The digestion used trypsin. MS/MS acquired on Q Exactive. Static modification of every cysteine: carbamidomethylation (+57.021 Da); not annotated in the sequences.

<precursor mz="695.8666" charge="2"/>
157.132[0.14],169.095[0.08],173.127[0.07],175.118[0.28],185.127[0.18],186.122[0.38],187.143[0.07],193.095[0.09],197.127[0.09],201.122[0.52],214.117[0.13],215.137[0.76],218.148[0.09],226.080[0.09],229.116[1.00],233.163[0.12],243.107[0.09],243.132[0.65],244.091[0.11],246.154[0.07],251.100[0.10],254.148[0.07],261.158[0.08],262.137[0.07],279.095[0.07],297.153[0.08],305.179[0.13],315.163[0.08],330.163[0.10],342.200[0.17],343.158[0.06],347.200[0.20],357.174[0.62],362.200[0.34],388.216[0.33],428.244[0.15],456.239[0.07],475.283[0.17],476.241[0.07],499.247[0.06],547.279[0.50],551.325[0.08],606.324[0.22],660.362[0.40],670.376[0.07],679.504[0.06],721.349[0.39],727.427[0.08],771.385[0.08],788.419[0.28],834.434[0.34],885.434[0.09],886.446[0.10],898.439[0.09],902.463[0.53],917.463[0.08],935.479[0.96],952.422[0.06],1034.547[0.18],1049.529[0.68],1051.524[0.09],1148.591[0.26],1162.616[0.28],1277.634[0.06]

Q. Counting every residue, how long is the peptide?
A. The peptide has 13 residues.

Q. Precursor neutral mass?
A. 1389.719 Da, where the mass equals 2 times (m/z − 1.00728).

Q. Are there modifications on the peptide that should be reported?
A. No, none to report.

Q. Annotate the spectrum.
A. internal NV-CO (186.122); y2-NH3 (201.122); internal NV (214.117); a2 (215.137); y2 (218.148); internal EN-H2O (226.080); internal ID (229.116); b2 (243.132); internal EN (244.091); internal NVT-H2O (297.153); y3 (305.179); internal NVT (315.163); internal TID (330.163); internal ENV (343.158); b3 (357.174); y4 (362.200); a4 (428.244); b4 (456.239); y5 (475.283); y6 (606.324); b6 (670.376); y7 (721.349); y8 (834.434); y9-H2O (917.463); y9 (935.479); y10 (1034.547); y11 (1148.591); y12 (1277.634)

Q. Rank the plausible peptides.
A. {"LENVTIDMLGSAK": 0.99}

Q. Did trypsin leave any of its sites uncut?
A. Zero missed sites.

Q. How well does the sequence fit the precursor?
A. The deviation from the calculated m/z of 695.8660 is +0.9 ppm.

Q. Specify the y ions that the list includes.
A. y2, y3, y4, y5, y6, y7, y8, y9, y10, y11 and y12.

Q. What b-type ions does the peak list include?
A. b2, b3, b4 and b6.